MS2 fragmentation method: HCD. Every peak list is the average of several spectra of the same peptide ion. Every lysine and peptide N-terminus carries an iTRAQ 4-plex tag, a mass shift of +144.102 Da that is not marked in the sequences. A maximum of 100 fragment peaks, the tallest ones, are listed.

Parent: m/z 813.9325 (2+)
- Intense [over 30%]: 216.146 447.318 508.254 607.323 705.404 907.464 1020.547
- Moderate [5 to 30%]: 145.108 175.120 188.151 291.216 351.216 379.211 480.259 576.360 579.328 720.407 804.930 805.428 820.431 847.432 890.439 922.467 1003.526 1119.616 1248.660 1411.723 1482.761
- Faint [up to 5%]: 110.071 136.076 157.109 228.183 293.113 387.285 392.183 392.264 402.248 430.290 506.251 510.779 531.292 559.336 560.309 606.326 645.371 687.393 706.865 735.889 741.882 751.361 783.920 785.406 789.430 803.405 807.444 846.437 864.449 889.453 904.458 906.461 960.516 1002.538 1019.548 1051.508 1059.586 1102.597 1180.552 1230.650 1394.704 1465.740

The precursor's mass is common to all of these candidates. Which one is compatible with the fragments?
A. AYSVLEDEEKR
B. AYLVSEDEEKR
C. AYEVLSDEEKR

Choice C, AYEVLSDEEKR. Matched ions (b and y): 13 for A, 13 for B and 21 for C.

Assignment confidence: 99%
Peak identities: 508.254: b3, 607.323: b4, 1020.547: y7, 705.404: y4, 907.464: y6, 216.146: b1, 447.318: y2, 1119.616: y8, 145.108: cleaved tag, 188.151: a1, 1411.723: y10, 175.120: y1, 379.211: b2, 480.259: a3, 1248.660: y9, 720.407: b5, 576.360: y3, 805.428: prec-NH3 2+, 820.431: y5, 804.930: prec-H2O 2+, 579.328: a4, 922.467: b7, 351.216: a2, 890.439: y6-NH3, 1003.526: y7-NH3, 1230.650: y9-H2O, 430.290: y2-NH3, 803.405: y5-NH3, 687.393: y4-H2O, 136.076: imm(Y), 293.113: internal-YE, 1002.538: y7-H2O, 1102.597: y8-NH3, 889.453: y6-H2O, 807.444: b6, 531.292: internal-EEK, 559.336: y3-NH3, 402.248: internal-EK, 560.309: y8 2+, 392.183: internal-YEV, 1180.552: b9, 789.430: b6-H2O, 1051.508: b8, 1394.704: y10-NH3, 904.458: b7-H2O, 510.779: y7 2+, 157.109: y1-H2O